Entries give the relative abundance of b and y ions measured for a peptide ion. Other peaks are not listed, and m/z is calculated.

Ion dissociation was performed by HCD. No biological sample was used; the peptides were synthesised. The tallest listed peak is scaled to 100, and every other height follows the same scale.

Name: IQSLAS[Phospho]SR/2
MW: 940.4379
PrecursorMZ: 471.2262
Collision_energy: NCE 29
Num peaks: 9
175.119 29 y1
242.150 76 b2
262.151 3 y2
329.182 22 b3
429.149 7 y3
500.186 16 y4
613.271 12 y5
700.303 100 y6
828.361 4 y7

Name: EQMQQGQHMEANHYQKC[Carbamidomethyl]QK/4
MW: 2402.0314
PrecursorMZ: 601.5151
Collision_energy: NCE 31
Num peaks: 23
147.113 29 y1
258.108 31 b2
275.171 5 y2
427.713 7 y6++
435.202 19 y3
496.243 17 y7++
525.238 36 y12+++
563.297 7 y4
586.931 100 y14+++
588.783 14 y9++
629.618 43 y15+++
653.304 21 y10++
672.304 29 y16+++
691.356 26 y5
702.288 5 b6
715.984 98 y17+++
718.824 52 y11++
752.983 19 b18+++
787.354 50 y12++
851.383 17 y13++
854.419 40 y6
879.894 36 y14++
943.923 26 y15++

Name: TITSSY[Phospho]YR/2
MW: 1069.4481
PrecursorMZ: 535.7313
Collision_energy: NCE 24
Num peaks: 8
215.139 28 b2
316.187 5 b3
428.665 11 y6++
485.208 1 y7++
581.212 3 y3
668.244 9 y4
755.276 21 y5
856.324 100 y6

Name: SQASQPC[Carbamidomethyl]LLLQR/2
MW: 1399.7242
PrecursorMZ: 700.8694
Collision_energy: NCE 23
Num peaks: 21
175.119 4 y1
216.098 28 b2
287.135 25 b3
303.178 6 y2
374.167 9 b4
416.262 10 y3
450.260 3 y7++
502.226 21 b5
514.289 2 y8++
529.346 7 y4
593.324 9 y10++
642.430 2 y5
802.460 2 y6
872.393 2 b8
899.513 100 y7
985.477 4 b9
1027.572 12 y8
1098.561 3 b10
1114.604 18 y9
1185.641 19 y10
1226.620 2 b11

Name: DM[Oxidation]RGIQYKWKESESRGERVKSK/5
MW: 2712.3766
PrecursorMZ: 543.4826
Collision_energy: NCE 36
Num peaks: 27
147.113 43 y1
210.089 6 b3++
234.145 11 y2
238.600 7 b4++
295.142 5 b5++
309.208 2 y5++
349.540 82 y9+++
359.171 8 b6++
362.240 2 y3
419.171 4 b3
421.565 21 y11+++
464.579 15 y12+++
476.192 12 b4
507.278 48 y13+++
523.807 28 y9++
569.304 65 y14+++
588.328 8 y10++
589.276 34 b5
612.003 26 y15+++
631.844 44 y11++
666.357 19 y16+++
696.365 100 y12++
709.043 4 y17+++
717.335 22 b6
760.413 47 y13++
853.453 31 y14++
880.398 9 b7

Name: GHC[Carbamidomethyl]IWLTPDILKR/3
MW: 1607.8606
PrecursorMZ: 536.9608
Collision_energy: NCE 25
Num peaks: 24
175.119 7 y1
178.063 3 b3++
195.088 23 b2
265.195 6 y4++
327.644 8 b5++
355.118 8 b3
371.235 86 y6++
384.187 10 b6++
416.298 5 y3
421.758 19 y7++
434.710 25 b7++
468.202 8 b4
529.382 6 y4
571.340 6 y9++
627.882 8 y10++
644.409 7 y5
654.282 20 b5
707.897 30 y11++
741.462 100 y6
767.366 28 b6
842.509 18 y7
868.413 20 b7
955.594 5 y8
1141.673 2 y9

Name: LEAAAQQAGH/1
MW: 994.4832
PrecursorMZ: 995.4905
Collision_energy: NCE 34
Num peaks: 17
156.077 100 y1
213.098 92 y2
243.134 58 b2
284.135 84 y3
314.171 94 b3
385.208 61 b4
412.194 46 y4
456.245 49 b5
540.253 21 y5
584.304 41 b6
611.290 42 y6
682.327 20 y7
712.362 25 b7
753.364 26 y8
783.400 13 b8
840.421 7 b9
882.406 5 y9

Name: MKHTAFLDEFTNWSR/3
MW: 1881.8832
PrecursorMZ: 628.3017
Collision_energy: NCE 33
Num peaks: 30
175.119 14 y1
199.104 1 b3++
260.143 4 b2
262.151 18 y2
332.164 2 y5++
358.681 4 b6++
397.202 5 b3
405.698 3 y6++
415.223 6 b7++
448.230 29 y3
472.737 16 b8++
498.249 5 b4
537.258 6 b9++
562.273 60 y4
569.286 8 b5
610.792 3 b10++
663.321 100 y5
716.355 16 b6
810.389 51 y6
811.377 23 b13++
812.381 8 y13++
829.439 9 b7
876.429 2 y14++
939.432 22 y7
944.466 11 b8
1054.459 28 y8
1073.508 12 b9
1167.543 3 y9
1220.577 2 b10
1435.667 1 b12

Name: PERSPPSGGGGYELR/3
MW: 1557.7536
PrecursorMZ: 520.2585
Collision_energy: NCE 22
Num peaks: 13
288.203 33 y2
332.674 33 b6++
376.190 100 y7++
404.701 67 y8++
433.212 33 b9++
461.723 33 b10++
636.286 67 b13++
637.330 33 y5
694.352 33 y6
731.358 33 y14++
751.373 67 y7
808.395 100 y8
895.427 67 y9